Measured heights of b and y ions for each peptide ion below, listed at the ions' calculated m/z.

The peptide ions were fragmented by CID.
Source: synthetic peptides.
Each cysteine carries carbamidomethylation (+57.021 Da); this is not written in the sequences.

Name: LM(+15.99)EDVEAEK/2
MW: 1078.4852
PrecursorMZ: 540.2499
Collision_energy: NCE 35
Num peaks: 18
261.127 14 b2
276.155 2 y2
288.155 1 y5(2+)
345.669 1 y6(2+)
347.193 8 y3
390.169 5 b3
410.190 1 y7(2+)
476.235 9 y4
483.708 28 y8(2+)
505.196 5 b4
575.304 9 y5
604.265 3 b5
690.330 16 y6
733.307 4 b6
804.344 2 b7
819.373 100 y7
933.387 4 b8
966.408 9 y8

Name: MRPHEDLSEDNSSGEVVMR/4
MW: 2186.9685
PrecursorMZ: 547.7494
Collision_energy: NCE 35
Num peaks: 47
175.119 10 y1
203.118 1 y3(2+)
252.652 11 y4(2+)
256.115 1 b6(3+)
261.634 1 b4(2+)
288.149 2 b2
306.159 30 y2
317.173 3 y5(2+)
326.155 2 b5(2+)
345.684 17 y6(2+)
383.669 2 b6(2+)
385.202 2 b3
389.200 26 y7(2+)
405.228 98 y3
432.716 13 y8(2+)
440.211 4 b7(2+)
442.191 13 b11(3+)
471.202 67 b12(3+)
489.737 4 y9(2+)
500.212 35 b13(3+)
504.296 72 y4
519.220 15 b14(3+)
522.261 17 b4
562.234 41 b15(3+)
595.257 100 b16(3+)
605.761 15 b10(2+)
633.339 24 y5
634.283 12 y17(3+)
651.303 2 b5
655.288 2 y12(2+)
662.783 54 b11(2+)
686.317 1 y18(3+)
690.360 76 y6
706.299 60 b12(2+)
711.830 1 y13(2+)
749.815 53 b13(2+)
766.330 1 b6
769.344 13 y14(2+)
777.392 26 y7
778.326 35 b14(2+)
842.847 73 b15(2+)
864.424 3 y8
879.414 2 b7
902.394 1 y16(2+)
941.915 7 b17(2+)
950.921 1 y17(2+)
966.446 1 b8

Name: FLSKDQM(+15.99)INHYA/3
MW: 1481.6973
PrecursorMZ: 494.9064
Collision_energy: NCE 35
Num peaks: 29
253.118 1 y2
261.160 7 b2
296.160 1 b5(2+)
309.156 1 y5(2+)
348.192 1 b3
360.190 1 b6(2+)
382.673 1 y6(2+)
390.177 1 y3
433.707 1 b7(2+)
446.703 1 y7(2+)
476.287 3 b4
490.250 1 b8(2+)
504.216 1 y8(2+)
504.220 1 y4
547.271 1 b9(2+)
568.264 2 y9(2+)
591.314 1 b5
611.780 100 y10(2+)
615.800 4 b10(2+)
617.304 2 y5
668.322 10 y11(2+)
697.332 1 b11(2+)
719.372 1 b6
764.340 1 y6
866.408 1 b7
892.398 1 y7
979.492 1 b8
1007.425 1 y8
1093.535 1 b9

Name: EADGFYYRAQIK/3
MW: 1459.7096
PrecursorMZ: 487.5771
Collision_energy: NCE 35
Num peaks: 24
147.113 1 y1
201.087 1 b2
230.150 1 y4(2+)
260.197 1 y2
308.200 5 y5(2+)
316.114 1 b3
373.135 1 b4
388.255 1 y3
389.732 28 y6(2+)
459.293 3 y4
471.264 100 y7(2+)
501.719 1 b8(2+)
520.204 1 b5
537.238 1 b9(2+)
544.798 16 y8(2+)
573.309 27 y9(2+)
601.267 1 b10(2+)
615.394 1 y5
630.822 36 y10(2+)
666.341 3 y11(2+)
683.267 1 b6
778.457 1 y6
846.330 1 b7
1073.469 1 b9

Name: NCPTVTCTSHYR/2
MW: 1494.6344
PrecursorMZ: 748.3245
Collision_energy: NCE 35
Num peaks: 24
275.081 11 b2
338.182 3 y2
372.134 2 b3
412.179 1 y6(2+)
473.181 2 b4
475.241 3 y3
512.237 5 y8(2+)
562.273 7 y4
572.250 2 b5
611.288 100 y10(2+)
661.269 1 b11(2+)
663.321 9 y5
673.297 3 b6
691.303 43 y11(2+)
823.352 12 y6
833.328 1 b7
924.399 34 y7
934.376 1 b8
1021.408 1 b9
1023.468 37 y8
1124.515 4 y9
1158.467 3 b10
1221.568 60 y10
1321.530 2 b11

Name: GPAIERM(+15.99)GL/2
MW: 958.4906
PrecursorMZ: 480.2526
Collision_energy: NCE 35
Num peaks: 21
155.081 9 b2
189.123 2 y2
226.119 33 b3
246.634 1 y4(2+)
311.155 43 y5(2+)
312.677 1 b6(2+)
336.159 6 y3
339.203 20 b4
367.697 2 y6(2+)
386.195 6 b7(2+)
403.215 6 y7(2+)
414.705 12 b8(2+)
451.742 16 y8(2+)
468.245 7 b5
492.260 25 y4
621.302 100 y5
624.346 9 b6
734.387 45 y6
771.382 6 b7
805.424 26 y7
828.403 4 b8

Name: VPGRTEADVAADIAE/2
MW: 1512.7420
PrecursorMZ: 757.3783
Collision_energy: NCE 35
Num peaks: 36
219.098 2 y2
254.150 1 b3
332.182 3 y3
356.193 1 b7(2+)
410.251 1 b4
413.706 3 b8(2+)
447.209 2 y4
463.241 2 b9(2+)
498.759 4 b10(2+)
511.299 1 b5
518.246 3 y5
534.278 4 b11(2+)
589.283 10 y6
591.791 100 b12(2+)
630.807 2 y12(2+)
640.341 6 b6
648.333 37 b13(2+)
659.318 1 y13(2+)
683.852 40 b14(2+)
688.351 5 y7
707.844 11 y14(2+)
711.378 6 b7
803.378 1 y8
826.405 19 b8
874.415 1 y9
925.474 24 b9
996.511 19 b10
1003.458 1 y10
1067.548 19 b11
1104.505 1 y11
1182.575 21 b12
1260.607 1 y12
1295.659 10 b13
1317.628 1 y13
1366.696 1 b14
1414.681 1 y14

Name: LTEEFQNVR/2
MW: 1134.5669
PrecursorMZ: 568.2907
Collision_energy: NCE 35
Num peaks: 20
175.119 10 y1
215.139 21 b2
258.648 1 y4(2+)
274.187 14 y2
332.182 7 y5(2+)
344.182 5 b3
388.230 46 y3
396.704 1 y6(2+)
461.225 25 y7(2+)
473.224 23 b4
511.749 33 y8(2+)
516.289 53 y4
620.293 13 b5
663.357 72 y5
748.351 12 b6
792.400 55 y6
862.394 5 b7
921.442 100 y7
961.463 10 b8
1022.490 9 y8

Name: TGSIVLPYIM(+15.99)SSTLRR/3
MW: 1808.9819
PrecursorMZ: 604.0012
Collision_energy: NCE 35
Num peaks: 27
175.119 1 y1
246.108 3 b3
273.180 1 y4(2+)
316.696 1 y5(2+)
331.220 9 y2
359.193 4 b4
360.212 1 y6(2+)
444.304 1 y3
458.261 6 b5
490.271 1 y8(2+)
545.352 59 y4
571.345 5 b6
571.803 5 y9(2+)
620.329 30 y10(2+)
632.384 1 y5
668.398 1 b7
676.871 50 y11(2+)
726.406 100 y12(2+)
782.948 19 y13(2+)
826.464 24 y14(2+)
831.461 1 b8
854.974 2 y15(2+)
866.451 1 y7
944.545 1 b9
979.535 1 y8
1091.581 1 b10
1366.692 1 b13

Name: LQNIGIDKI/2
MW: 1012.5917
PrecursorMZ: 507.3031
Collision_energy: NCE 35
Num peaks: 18
242.150 48 b2
260.197 40 y2
273.168 1 y5(2+)
356.193 16 b3
375.224 19 y3
386.732 2 y7(2+)
441.756 72 b8(2+)
450.761 85 y8(2+)
469.277 30 b4
488.308 7 y4
526.298 3 b5
545.329 50 y5
639.382 16 b6
658.413 16 y6
754.409 37 b7
772.456 100 y7
882.504 26 b8
900.515 9 y8

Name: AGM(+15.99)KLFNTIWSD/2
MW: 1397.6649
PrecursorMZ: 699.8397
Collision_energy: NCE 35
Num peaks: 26
221.077 4 y2
276.101 2 b3
404.196 4 b4
407.156 38 y3
440.223 1 b8(2+)
496.765 4 b9(2+)
517.280 10 b5
520.240 5 y4
562.293 1 y9(2+)
589.805 38 b10(2+)
621.288 8 y5
633.321 35 b11(2+)
635.810 4 y10(2+)
664.321 30 y11(2+)
664.349 30 b6
735.331 11 y6
778.392 14 b7
879.439 13 b8
882.399 10 y7
992.523 100 b9
995.483 4 y8
1123.578 2 y9
1178.603 19 b10
1265.635 1 b11
1270.614 1 y10
1327.635 1 y11

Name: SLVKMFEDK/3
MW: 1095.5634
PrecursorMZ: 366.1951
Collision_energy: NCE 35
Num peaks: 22
147.113 1 y1
196.095 1 y3(2+)
201.123 9 b2
214.647 1 b4(2+)
262.140 1 y2
269.629 1 y4(2+)
280.167 1 b5(2+)
300.192 1 b3
335.149 1 y5(2+)
353.701 1 b6(2+)
391.182 1 y3
399.197 3 y6(2+)
418.223 1 b7(2+)
428.287 1 b4
448.731 100 y7(2+)
475.736 1 b8(2+)
505.273 3 y8(2+)
538.251 1 y4
559.327 1 b5
669.291 2 y5
706.396 1 b6
797.386 1 y6

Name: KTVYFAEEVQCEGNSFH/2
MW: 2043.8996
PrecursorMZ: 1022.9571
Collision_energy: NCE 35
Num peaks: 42
303.145 6 y2
329.218 4 b3
390.177 15 y3
484.740 1 b8(2+)
489.690 1 y8(2+)
492.282 15 b4
504.220 9 y4
539.225 1 y9(2+)
561.242 45 y5
639.350 29 b5
668.267 4 y11(2+)
678.319 3 b11(2+)
690.284 31 y6
703.786 2 y12(2+)
710.387 39 b6
742.840 2 b12(2+)
777.320 7 y13(2+)
828.372 2 b14(2+)
839.430 45 b7
850.315 100 y7
871.888 5 b15(2+)
908.386 2 y15(2+)
945.422 6 b16(2+)
958.910 12 y16(2+)
968.472 62 b8
978.373 61 y8
1067.541 88 b9
1077.442 90 y9
1195.599 61 b10
1206.484 76 y10
1335.527 67 y11
1355.630 25 b11
1406.564 91 y12
1484.673 40 b12
1541.694 10 b13
1553.633 52 y13
1655.737 22 b14
1716.696 27 y14
1742.769 10 b15
1815.764 11 y15
1889.837 36 b16
1916.812 7 y16